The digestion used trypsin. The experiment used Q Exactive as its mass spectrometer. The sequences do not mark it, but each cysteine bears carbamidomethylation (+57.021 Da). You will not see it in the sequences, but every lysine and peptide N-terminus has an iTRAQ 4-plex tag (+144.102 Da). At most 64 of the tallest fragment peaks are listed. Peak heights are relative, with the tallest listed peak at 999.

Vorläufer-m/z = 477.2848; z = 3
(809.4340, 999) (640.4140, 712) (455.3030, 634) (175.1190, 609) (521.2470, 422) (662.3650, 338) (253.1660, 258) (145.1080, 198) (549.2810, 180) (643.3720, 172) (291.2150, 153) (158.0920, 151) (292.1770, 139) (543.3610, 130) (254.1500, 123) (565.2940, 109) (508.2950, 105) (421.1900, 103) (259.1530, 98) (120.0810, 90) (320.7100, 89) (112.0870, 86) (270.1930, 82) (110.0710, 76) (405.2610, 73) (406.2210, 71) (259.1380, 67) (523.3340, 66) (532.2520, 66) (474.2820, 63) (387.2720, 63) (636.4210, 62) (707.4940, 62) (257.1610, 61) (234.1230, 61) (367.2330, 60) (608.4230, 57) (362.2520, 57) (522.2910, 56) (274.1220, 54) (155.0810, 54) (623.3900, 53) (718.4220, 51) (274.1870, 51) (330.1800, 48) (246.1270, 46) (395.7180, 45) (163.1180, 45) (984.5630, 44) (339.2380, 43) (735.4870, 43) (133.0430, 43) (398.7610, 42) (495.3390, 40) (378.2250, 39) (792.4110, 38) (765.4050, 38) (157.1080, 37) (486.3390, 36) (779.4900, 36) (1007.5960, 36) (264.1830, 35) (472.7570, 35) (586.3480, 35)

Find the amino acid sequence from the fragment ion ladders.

A precursor at m/z 477.2848 with charge 3+ means a neutral mass of 1428.833 Da.

y fragments, read from the C-terminus, starting with one water and one proton (19.018):
y1 175.1190: +156.1012 = R
y2 274.1870: +99.0680 = V
y3 387.2720: +113.0850 = L/I
y4 486.3390: +99.0670 = V
y5 543.3610: +57.0220 = G
y6 640.4140: +97.0530 = P
Spacing between the final y ion and MH+: 789.43 = an open gap

b series, read from the N-terminus, starting from a proton (1.007):
b1 259.1530: +258.1457 = N with the terminal +144.10
b2 406.2210: +147.0680 = F
b3 521.2470: +115.0260 = D

Joining the ladders at b 521.2470 and y 640.4140: 269.19 = a gap that fits L/I + R (order open)

Sequence with mass gaps: NFD[269.19]PGVLVR. L = Leu or Ile.

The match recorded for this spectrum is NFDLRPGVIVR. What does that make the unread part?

The gap of 269.19 is LR, calculated 269.185.
Whole peptide: calculated 1428.832 Da, measured 1428.833.

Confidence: 99%
Ions assigned:
640.4140 → y(6)
455.3030 → y(8)^2+
175.1190 → y(1)
521.2470 → b(3)
145.1080 → cleaved tag
158.0920 → y(1)-NH3
543.3610 → y(5)
254.1500 → int. PGV
259.1530 → b(1)
120.0810 → F immonium
320.7100 → y(6)^2+
112.0870 → R-NH3 immonium
270.1930 → int. LR
406.2210 → b(2)
387.2720 → y(3)
257.1610 → y(2)-NH3
367.2330 → int. PGVI
522.2910 → b(8)^2+
155.0810 → int. PG
623.3900 → y(6)-NH3
274.1870 → y(2)
395.7180 → b(5)^2+
398.7610 → y(7)^2+
378.2250 → a(2)
157.1080 → y(1)-H2O
486.3390 → y(4)
779.4900 → y(7)-NH3
1007.5960 → y(9)-NH3
472.7570 → b(7)^2+
586.3480 → y(10)^2+